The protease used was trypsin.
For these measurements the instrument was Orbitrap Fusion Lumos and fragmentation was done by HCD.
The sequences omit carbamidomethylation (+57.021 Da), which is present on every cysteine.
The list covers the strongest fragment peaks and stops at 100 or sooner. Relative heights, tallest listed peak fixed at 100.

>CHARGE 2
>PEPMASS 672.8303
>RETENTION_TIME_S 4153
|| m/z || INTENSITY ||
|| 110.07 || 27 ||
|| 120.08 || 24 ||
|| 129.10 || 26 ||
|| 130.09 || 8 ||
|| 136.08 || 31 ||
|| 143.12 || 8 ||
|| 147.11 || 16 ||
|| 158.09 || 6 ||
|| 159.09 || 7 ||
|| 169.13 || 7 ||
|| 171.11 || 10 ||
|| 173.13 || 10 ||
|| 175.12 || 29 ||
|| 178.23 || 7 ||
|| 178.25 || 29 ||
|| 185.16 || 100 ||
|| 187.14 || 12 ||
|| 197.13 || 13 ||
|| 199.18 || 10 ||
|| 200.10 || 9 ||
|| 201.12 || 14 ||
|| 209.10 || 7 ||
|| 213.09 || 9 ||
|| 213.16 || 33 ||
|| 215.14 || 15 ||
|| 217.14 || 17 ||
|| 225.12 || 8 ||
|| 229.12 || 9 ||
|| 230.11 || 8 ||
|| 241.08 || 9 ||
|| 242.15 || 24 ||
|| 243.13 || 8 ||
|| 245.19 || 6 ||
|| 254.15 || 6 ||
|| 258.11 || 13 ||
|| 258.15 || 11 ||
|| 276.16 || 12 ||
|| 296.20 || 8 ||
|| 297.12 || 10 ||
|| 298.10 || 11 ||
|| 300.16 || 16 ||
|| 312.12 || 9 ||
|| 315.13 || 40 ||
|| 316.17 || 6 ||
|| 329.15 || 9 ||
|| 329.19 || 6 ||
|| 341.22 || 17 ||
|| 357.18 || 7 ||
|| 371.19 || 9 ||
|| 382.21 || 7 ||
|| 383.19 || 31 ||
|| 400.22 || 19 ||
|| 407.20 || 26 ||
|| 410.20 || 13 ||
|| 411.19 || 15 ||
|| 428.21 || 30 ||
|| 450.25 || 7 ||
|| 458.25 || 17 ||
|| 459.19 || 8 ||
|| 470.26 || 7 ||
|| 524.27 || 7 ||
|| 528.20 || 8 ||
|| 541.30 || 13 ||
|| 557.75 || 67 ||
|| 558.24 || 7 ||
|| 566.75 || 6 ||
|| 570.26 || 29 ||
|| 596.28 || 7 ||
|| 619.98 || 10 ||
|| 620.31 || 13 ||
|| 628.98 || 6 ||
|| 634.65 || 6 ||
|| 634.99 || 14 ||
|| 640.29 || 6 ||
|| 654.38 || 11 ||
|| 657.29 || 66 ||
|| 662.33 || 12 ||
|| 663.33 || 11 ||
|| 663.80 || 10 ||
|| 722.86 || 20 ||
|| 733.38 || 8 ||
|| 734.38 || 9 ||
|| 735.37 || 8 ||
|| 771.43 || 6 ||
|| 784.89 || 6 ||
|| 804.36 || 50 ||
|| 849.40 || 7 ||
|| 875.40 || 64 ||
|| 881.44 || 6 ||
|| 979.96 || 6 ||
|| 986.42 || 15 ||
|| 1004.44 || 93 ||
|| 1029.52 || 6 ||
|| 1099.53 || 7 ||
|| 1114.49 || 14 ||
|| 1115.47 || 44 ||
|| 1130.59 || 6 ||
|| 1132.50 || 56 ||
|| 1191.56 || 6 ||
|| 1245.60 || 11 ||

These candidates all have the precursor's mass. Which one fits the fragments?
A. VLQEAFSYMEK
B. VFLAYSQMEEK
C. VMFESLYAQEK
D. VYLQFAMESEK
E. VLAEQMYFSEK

Which one? A, VLQEAFSYMEK.

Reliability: 99%
What each peak is: 120.08 imm(F) | 129.10 y1-18 | 130.09 y1-17 | 136.08 imm(Y) | 147.11 y1 | 185.16 a2 | 213.16 b2 | 230.11 int(QE-28) | 242.15 int(LQ) | 258.11 int(QE) | 258.15 y2-18 | 276.16 y2 | 329.15 y5^2+ | 341.22 b3 | 371.19 int(LQE) | 407.20 y3 | 470.26 b4 | 524.27 b5-17 | 541.30 b5 | 557.75 y9-18^2+ | 558.24 y9-17^2+ | 566.75 y9^2+ | 570.26 y4 | 657.29 y5 | 804.36 y6 | 875.40 y7 | 986.42 y8-18 | 1004.44 y8 | 1114.49 y9-18 | 1115.47 y9-17 | 1132.50 y9 | 1245.60 y10